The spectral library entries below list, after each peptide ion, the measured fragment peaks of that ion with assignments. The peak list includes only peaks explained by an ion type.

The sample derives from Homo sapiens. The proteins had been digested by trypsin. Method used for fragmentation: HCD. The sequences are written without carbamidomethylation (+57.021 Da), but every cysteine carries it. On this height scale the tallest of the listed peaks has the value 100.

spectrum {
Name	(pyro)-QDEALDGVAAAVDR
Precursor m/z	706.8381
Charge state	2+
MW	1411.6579
m/z (Th) | Relative | assignment
102.055 | 24.9 | immonium E
175.118 | 100.0 | y1
201.086 | 59.5 | internal EA
227.066 | 22.6 | b2
286.141 | 10.7 | internal LDG
290.144 | 14.2 | y2
356.108 | 93.7 | b3
409.135 | 15.3 | b4-H2O
427.144 | 87.6 | b4
460.247 | 40.0 | y4
531.287 | 21.5 | y5
602.321 | 97.4 | y6
758.408 | 64.9 | y8
873.433 | 68.8 | y9
986.510 | 15.5 | y10
}
Estimated probability: 99%

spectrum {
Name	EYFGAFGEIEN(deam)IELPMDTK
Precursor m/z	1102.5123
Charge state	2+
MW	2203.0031
m/z (Th) | Relative | assignment
205.096 | 3.6 | internal FG
243.133 | 2.5 | internal EI
248.161 | 10.6 | y2
265.118 | 11.4 | a2
275.101 | 2.8 | b2-H2O
276.135 | 6.6 | internal FGA
293.113 | 9.9 | b2
334.139 | 5.1 | internal FGE
344.126 | 5.8 | internal PMD
363.188 | 6.7 | y3
405.175 | 4.9 | internal AFGE
422.173 | 8.8 | b3-H2O
439.195 | 2.3 | internal YFGA
440.182 | 2.9 | b3
445.173 | 4.9 | internal PMDT
457.210 | 2.2 | internal LPMD
479.191 | 15.3 | b4-H2O
497.199 | 2.5 | b4
540.244 | 6.4 | a5
550.230 | 11.8 | b5-H2O
568.239 | 7.9 | b5
573.276 | 6.0 | y5-H2O
591.281 | 100.0 | y5
686.358 | 2.2 | y6-H2O
687.310 | 4.3 | a6
697.290 | 5.2 | b6-H2O
704.364 | 21.7 | y6
715.303 | 3.2 | b6
754.313 | 5.8 | b7-H2O
772.328 | 2.5 | b7
815.390 | 2.6 | y7-H2O
833.408 | 17.0 | y7
883.352 | 3.7 | b8-H2O
901.369 | 5.7 | b8
946.495 | 7.2 | y8
996.436 | 3.1 | b9-H2O
1014.447 | 2.8 | b9
1061.519 | 11.3 | y9
1172.538 | 3.8 | y10-H2O
1190.562 | 16.3 | y10
1303.650 | 14.9 | y11
1432.697 | 5.5 | y12
1489.713 | 25.6 | y13
1636.781 | 15.9 | y14
1707.798 | 3.7 | y15
1764.827 | 8.5 | y16
}
Estimated probability: 99%